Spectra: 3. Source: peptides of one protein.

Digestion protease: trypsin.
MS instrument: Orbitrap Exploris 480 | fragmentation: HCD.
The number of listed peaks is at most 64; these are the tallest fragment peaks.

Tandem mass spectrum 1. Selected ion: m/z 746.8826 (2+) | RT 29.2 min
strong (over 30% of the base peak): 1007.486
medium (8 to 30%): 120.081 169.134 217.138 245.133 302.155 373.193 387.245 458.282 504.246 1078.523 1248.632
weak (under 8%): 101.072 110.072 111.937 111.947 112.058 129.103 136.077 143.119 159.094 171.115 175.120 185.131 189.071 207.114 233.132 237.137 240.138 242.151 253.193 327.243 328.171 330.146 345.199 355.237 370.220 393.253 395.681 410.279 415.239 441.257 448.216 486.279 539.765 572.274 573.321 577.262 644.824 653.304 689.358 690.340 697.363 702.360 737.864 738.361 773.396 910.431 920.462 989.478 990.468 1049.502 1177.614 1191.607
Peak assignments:
1007.486 → y9
1078.523 → y10
302.155 → b3
1248.632 → y12
504.246 → y9^2+
217.138 → a2
373.193 → internal MGLA
387.245 → a4
458.282 → a5
245.133 → b2
242.151 → internal GLA
910.431 → y8
577.262 → y5
539.765 → y10^2+
448.216 → y4
175.120 → y1
415.239 → b4
171.115 → internal GL
486.279 → b5
1191.607 → y11
738.361 → precursor-NH3^2+
989.478 → y9-H2O
690.340 → y6
143.119 → internal GL-CO
136.077 → immonium Y
189.071 → internal MG
185.131 → internal LA
Sequence: LMGLAPYGIEGSER
Confidence: 0.99

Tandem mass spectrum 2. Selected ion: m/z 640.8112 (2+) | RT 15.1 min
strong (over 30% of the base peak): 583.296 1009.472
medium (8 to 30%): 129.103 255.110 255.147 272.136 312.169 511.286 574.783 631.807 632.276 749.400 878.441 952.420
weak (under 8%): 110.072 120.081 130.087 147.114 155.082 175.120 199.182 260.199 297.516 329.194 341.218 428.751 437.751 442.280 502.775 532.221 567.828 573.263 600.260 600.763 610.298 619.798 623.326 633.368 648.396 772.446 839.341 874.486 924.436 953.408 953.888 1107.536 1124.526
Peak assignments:
583.296 → y10^2+
1009.472 → y9
749.400 → y7
312.169 → y3-NH3
878.441 → y8
255.110 → b2-NH3
255.147 → y2-NH3
631.807 → precursor-H2O^2+
952.420 → b8
574.783 → y10-NH3^2+
272.136 → b2
839.341 → b7
175.120 → y1
329.194 → y3
532.221 → b4
442.280 → y4
155.082 → internal GP
Sequence: DRMEGSYLGPR
Confidence: 0.99

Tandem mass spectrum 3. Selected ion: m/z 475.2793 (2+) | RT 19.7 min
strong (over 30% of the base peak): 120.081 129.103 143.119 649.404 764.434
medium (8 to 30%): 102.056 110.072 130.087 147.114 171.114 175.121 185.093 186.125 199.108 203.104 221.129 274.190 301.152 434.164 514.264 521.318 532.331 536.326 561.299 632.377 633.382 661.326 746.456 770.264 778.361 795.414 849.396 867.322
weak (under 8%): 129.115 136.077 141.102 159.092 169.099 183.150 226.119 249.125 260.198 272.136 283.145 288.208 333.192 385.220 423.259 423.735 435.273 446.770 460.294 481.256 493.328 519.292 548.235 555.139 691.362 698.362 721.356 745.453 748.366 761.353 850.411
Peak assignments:
764.434 → y6
120.081 → immonium F
649.404 → y5
536.326 → y4
175.121 → y1
186.125 → b2
301.152 → b3
632.377 → y5-NH3
199.108 → b4-NH3^2+
169.099 → b2-NH3
446.770 → y7^2+
519.292 → y4-NH3
283.145 → b3-H2O
435.273 → y3
129.115 → immonium R
288.208 → y2
Sequence: GKDITFLR
Confidence: 0.99

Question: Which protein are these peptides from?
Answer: Carbamoyltransferase (C3Y92_00980, A0A4P6HG22, Solidesulfovibrio carbinolicus).

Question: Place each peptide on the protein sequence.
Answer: GKDITFLR (168-175), LMGLAPYGIEGSER (205-218), DRMEGSYLGPR (372-382).

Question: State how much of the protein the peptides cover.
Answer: 33 of the 621 residues, or 5%.